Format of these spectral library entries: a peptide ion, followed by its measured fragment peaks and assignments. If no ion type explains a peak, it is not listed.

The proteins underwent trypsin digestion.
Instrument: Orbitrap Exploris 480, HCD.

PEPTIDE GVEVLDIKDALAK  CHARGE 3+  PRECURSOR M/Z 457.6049
986.584/0.12 y9
873.510/0.16 y8
758.480/0.09 y7
645.391/0.15 y6
607.856/0.14 y11^2
598.851/0.18 y11-H2O^2
543.341/0.11 y10^2
517.299/0.09 y5
499.286/0.04 y5-H2O
493.801/0.21 y9^2
437.257/0.08 y8^2
402.272/0.05 y4
379.744/0.08 y7^2
323.199/0.02 y6^2
286.142/0.03 b3
229.119/0.16 int VE
218.151/0.05 y2
201.124/0.21 y2-NH3
157.098/0.19 b2
147.114/0.10 y1
130.087/0.05 y1-NH3
129.103/1.00 a2
102.056/0.06 imm(E)
Confidence in the match: very high, 99%

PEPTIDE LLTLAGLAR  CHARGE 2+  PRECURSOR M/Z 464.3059
814.518/0.11 y8
797.498/0.05 y8-NH3
701.436/1.00 y7
600.387/0.27 y6
487.302/0.50 y5
455.299/0.04 precursor-H2O^2
416.264/0.21 y4
399.251/0.09 y8-NH3^2
398.759/0.04 y8-H2O^2
342.215/0.04 y3-NH3
328.224/0.11 b3
310.216/0.09 b3-H2O
227.177/0.19 b2
215.141/0.06 int LT
199.182/0.50 a2
197.130/0.04 int LT-H2O
187.145/0.16 int LT-CO
175.121/0.09 y1
Confidence in the match: very high, 99%

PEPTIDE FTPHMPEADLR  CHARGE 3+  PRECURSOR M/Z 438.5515
968.473/0.08 y8
831.407/0.46 y7
700.366/0.94 y6
603.312/0.09 y5
585.301/0.03 y5-H2O
533.263/0.18 y9^2
484.737/0.18 y8^2
483.240/0.04 b4
474.269/0.12 y4
467.211/0.03 int TPHM
465.227/0.02 b4-H2O
416.208/0.02 y7^2
413.168/0.05 int PEAD
403.233/0.04 y3
366.161/0.15 int PHM
350.687/0.08 y6^2
336.170/0.04 int TPH
318.159/0.03 int TPH-H2O
288.205/0.63 y2
269.108/0.15 int HM
249.125/0.12 b2
241.113/0.04 int HM-CO
235.120/0.78 int PH
229.121/0.02 int DL
221.130/0.46 a2
207.125/0.08 int PH-CO
199.109/0.02 int TP
181.098/0.03 int TP-H2O
175.120/0.10 y1
171.114/0.09 int TP-CO
120.081/1.00 imm(F)
110.072/0.09 imm(H)
104.054/0.08 imm(M)
Confidence in the match: very high, 99%

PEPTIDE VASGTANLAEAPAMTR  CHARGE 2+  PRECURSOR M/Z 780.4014
1389.690/0.09 y14
1302.655/0.08 y13
1245.637/0.08 y12
1144.582/0.31 y11
1073.547/0.44 y10
1056.527/0.04 y10-NH3
959.504/0.33 y9
846.419/1.00 y8
775.380/0.51 y7
771.889/0.04 precursor-NH3^2
768.392/0.03 b9-NH3
721.866/0.02 y15-H2O^2
714.383/0.06 b8
697.364/0.04 b8-NH3
686.829/0.02 y14-NH3^2
646.338/0.41 y6
629.317/0.03 y6-NH3
601.301/0.05 b7
584.268/0.04 b7-NH3
583.289/0.03 b7-H2O
575.300/0.41 y5
558.273/0.03 y5-NH3
487.258/0.02 b6
469.242/0.05 b6-H2O
416.215/0.04 b5
398.207/0.05 b5-H2O
317.148/0.05 int ASGT
276.170/0.04 y2
246.110/0.03 int SGT
228.136/0.04 int NL
228.099/0.04 int SGT-H2O
175.120/0.05 y1
171.114/0.11 b2
159.078/0.03 int AS
143.119/0.08 a2
Confidence in the match: very high, 99%

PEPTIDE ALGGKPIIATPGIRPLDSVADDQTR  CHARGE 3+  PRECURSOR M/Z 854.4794
1189.160/0.05 y23^2
1068.091/1.00 y20^2
1019.558/0.04 y19^2
963.016/0.10 y18^2
906.479/0.12 y17^2
891.425/0.09 y8
870.947/0.04 y16^2
820.428/0.06 y15^2
519.255/0.07 y4
427.268/0.09 b5
404.227/0.06 y3
299.172/0.05 b4
243.147/0.19 int GGK
175.120/0.04 y1
157.134/0.05 a2
Confidence in the match: very high, 99%